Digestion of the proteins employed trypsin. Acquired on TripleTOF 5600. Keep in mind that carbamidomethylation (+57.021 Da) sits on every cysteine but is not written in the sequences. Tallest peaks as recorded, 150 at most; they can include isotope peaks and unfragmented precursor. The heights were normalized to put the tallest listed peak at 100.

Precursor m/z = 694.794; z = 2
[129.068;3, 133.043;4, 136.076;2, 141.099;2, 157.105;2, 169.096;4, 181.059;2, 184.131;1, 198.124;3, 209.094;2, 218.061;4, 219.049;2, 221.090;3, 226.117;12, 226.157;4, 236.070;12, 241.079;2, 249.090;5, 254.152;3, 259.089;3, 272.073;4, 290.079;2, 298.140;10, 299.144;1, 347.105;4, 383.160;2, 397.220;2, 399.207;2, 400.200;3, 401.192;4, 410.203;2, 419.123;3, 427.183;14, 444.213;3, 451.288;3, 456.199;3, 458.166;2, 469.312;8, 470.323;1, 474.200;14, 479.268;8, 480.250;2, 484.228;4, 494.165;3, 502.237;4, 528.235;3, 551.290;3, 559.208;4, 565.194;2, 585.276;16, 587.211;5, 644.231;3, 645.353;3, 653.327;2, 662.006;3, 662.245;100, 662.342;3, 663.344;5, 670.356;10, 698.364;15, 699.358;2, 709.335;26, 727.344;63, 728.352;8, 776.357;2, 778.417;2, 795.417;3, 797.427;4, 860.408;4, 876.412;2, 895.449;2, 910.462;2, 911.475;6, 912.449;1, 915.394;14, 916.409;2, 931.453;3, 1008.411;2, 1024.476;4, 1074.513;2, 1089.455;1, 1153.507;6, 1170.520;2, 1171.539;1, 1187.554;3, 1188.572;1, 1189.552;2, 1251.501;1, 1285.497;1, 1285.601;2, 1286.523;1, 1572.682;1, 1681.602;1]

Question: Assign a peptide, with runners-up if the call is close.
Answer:
1) M[+15.9949]TPQPGVPAEECG: near certain, 99%

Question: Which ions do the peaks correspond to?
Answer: 133.043 -> Imm-C(cam); 169.096 -> internal PA; 198.124 -> internal PQ-28; 218.061 -> y(2)-18; 226.117 -> internal PQ; 236.070 -> y(2); 249.090 -> b(2); 254.152 -> internal PGV; 290.079 -> internal EC; 298.140 -> internal PAE; 299.144 -> internal PAE 13C; 347.105 -> y(3)-18; 410.203 -> b(4)-64; 419.123 -> internal EEC; 427.183 -> internal PAEE; 456.199 -> b(4)-18; 474.200 -> b(4); 494.165 -> y(4); 565.194 -> y(5); 587.211 -> internal PAEEC; 644.231 -> y(6)-18; 662.245 -> y(6); 663.344 -> b(7)-64; 709.335 -> b(7)-18; 727.344 -> b(7); 728.352 -> b(7) 13C; 895.449 -> b(9); 915.394 -> y(9); 1024.476 -> b(10); 1153.507 -> b(11)

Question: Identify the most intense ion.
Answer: Ion y(6) is the peak at m/z 662.245: the last 6 residues (PAEECG), charge 1+.

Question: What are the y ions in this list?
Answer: y2, y4, y5, y6 and y9.